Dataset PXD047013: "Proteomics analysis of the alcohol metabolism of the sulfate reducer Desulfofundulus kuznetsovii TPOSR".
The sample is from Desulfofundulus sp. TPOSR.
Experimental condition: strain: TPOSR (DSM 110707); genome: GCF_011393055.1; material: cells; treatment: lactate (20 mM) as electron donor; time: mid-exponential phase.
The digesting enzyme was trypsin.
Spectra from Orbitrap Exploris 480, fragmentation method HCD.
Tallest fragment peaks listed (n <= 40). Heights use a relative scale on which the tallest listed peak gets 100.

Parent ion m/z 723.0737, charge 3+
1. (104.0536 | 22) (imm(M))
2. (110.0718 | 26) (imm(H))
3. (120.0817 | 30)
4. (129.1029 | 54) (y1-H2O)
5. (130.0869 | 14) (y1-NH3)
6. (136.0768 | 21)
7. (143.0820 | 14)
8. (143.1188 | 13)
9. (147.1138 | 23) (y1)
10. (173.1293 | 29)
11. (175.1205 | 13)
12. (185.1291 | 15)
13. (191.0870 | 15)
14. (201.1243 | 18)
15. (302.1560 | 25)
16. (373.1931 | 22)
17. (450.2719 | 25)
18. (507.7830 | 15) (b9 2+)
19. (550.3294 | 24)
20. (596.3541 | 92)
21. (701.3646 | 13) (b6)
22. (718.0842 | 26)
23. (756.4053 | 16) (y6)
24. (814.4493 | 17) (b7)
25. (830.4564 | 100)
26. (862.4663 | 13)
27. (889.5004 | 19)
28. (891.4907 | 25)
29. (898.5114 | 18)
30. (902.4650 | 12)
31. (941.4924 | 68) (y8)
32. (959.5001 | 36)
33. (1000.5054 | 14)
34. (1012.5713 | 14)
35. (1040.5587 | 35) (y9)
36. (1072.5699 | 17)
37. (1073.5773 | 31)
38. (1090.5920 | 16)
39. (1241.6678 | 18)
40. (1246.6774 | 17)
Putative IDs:
- ARTKEDLLSLVGQLDHIMK [90%]
PTMs: none
Molecular formula: C94H163N27O29S
Calculated monoisotopic mass: 2166.1831 Da
Mass error: +7.5 ppm
Bonds covered: 7 of 18
From protein: HepT-like domain-containing protein (SAMN02745219_00737, A0A1M6CRM8)
Observed mass: 2166.199 Da
Residues whose order the peaks leave open: A1-D6, L8-S9, G12-Q13, L14-M18